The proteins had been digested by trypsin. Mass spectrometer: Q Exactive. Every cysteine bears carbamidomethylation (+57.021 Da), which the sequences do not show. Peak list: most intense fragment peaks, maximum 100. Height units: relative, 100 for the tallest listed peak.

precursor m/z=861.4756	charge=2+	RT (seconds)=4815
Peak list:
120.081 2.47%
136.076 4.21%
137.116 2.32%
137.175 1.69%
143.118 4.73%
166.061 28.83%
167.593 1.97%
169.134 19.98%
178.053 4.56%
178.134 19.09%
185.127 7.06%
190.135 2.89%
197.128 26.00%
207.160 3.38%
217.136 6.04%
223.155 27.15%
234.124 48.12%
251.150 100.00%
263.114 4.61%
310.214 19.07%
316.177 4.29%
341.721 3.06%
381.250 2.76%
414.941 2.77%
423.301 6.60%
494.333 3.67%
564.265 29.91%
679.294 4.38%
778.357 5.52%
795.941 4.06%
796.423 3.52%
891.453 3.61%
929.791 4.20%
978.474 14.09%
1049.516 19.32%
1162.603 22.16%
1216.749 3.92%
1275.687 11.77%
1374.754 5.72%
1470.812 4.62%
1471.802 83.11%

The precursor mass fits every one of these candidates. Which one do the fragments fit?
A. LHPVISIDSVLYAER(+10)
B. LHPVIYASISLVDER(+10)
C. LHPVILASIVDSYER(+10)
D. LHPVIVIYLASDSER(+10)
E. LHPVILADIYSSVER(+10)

LHPVILASIVDSYER(+10) (C).

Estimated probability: 0.99
Assigned peaks: {"b2": 251.15, "y13": 1471.80, "y4": 564.27, "a2": 223.16, "int. PV": 197.13, "y10": 1162.60, "int. PV-28": 169.13, "y9": 1049.52, "int. PVI": 310.21, "y8": 978.47, "y11": 1275.69, "y1": 185.13, "int. PVIL": 423.30, "y12": 1374.75, "y6": 778.36, "y5": 679.29, "imm Y": 136.08, "y14-18^2": 795.94, "int. PVILA": 494.33, "y7": 891.45, "y14-17^2": 796.42}